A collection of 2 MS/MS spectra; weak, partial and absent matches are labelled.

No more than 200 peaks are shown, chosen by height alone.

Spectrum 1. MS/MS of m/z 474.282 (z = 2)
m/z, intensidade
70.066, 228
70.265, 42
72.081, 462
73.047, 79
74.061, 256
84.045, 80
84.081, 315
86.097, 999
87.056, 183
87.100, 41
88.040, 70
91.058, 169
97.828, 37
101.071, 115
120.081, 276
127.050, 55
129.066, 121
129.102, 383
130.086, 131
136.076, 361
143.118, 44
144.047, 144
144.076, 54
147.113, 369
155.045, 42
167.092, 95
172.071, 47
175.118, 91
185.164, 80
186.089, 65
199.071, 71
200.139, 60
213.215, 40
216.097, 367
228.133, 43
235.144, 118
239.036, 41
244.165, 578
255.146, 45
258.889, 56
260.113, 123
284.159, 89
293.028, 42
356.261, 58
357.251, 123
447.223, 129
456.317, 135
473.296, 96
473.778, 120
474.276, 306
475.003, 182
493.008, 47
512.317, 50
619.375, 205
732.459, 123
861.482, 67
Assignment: TNIYVLPK (99%)
Peak labels:
70.07 imm P
72.08 imm V
74.06 a1
84.08 imm K-NH3
86.10 imm L/I
87.06 imm N
87.10 imm L/I iso1
129.10 y1-H2O
130.09 y1-NH3
136.08 imm Y
147.11 y1
199.07 b2-NH3
200.14 int(NI-CO)
216.10 b2
228.13 int(NI)
244.17 y2
357.25 y3
456.32 y4
619.38 y5
732.46 y6

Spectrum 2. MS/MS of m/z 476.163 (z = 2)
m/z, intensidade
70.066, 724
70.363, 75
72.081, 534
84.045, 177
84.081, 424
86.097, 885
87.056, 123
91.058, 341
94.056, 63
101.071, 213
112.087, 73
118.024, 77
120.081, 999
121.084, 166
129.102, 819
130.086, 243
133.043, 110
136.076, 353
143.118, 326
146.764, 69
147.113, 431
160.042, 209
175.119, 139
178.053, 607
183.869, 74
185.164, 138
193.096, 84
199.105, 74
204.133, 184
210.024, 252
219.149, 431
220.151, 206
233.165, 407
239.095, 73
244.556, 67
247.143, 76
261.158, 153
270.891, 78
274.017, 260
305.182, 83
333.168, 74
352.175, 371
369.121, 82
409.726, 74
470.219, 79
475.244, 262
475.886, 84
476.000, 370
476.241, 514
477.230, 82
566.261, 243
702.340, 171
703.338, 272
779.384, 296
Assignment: no confident match

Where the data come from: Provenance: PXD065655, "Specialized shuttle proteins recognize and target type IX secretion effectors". Organism: Flavobacterium johnsoniae. Recorded for this sample: strain: CJ1827 (streptomycin-resistant derivative of ATCC 17061); material: cell lysate; medium: Casitone Yeast Extract (CYE); extract: anti-GFP co-immunoprecipitation after DSSO cross-linking. The sample was digested using trypsin. Acquisition was done on Q Exactive Plus. The software merged each recognised isotope cluster into one peak at charge 1.